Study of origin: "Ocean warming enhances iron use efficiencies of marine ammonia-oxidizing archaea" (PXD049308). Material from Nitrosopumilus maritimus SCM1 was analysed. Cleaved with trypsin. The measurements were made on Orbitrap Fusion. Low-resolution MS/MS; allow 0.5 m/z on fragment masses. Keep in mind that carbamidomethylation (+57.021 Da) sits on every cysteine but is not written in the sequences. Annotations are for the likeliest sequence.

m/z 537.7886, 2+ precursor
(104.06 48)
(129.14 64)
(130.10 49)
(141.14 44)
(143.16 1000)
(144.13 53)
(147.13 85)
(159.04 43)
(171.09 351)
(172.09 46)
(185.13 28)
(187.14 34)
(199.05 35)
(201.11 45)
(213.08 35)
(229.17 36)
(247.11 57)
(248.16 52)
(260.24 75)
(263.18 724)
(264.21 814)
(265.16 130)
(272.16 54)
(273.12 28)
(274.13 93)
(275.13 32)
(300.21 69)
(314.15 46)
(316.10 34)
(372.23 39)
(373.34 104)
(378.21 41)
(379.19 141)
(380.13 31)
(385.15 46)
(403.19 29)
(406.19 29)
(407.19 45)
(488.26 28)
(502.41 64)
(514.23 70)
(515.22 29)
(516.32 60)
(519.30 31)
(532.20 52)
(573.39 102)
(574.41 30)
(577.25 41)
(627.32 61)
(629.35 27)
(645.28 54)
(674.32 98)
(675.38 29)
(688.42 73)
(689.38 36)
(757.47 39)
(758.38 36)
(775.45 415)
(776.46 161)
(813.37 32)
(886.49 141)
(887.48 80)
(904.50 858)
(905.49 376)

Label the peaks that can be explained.
147.13 is y1; 260.24 is y2; 373.34 is y3; 573.39 is y5; 688.42 is y6; 775.45 is y7; 904.50 is y8; 171.09 is b2; 300.21 is b3; 129.14 is y1-H2O; 757.47 is y7-H2O; 379.19 is y7-H2O²⁺; 886.49 is y8-H2O; 143.16 is a2; 272.16 is a3; 674.32 is a7; 574.41 is y5 M+1; 689.38 is y6 M+1; 776.46 is y7 M+1; 905.49 is y8 M+1

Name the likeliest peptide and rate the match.
AVESDAELLK (almost certain, 99%)

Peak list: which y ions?
y1, y2, y3, y5, y6, y7 and y8.

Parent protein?
Uncharacterized protein (Nmar_1590, A9A608), residues 80 to 89.

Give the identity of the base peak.
mz=143.16; ion=a2; description=the first 2 residues (AV), charge 1+, minus CO

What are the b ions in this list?
b2 and b3.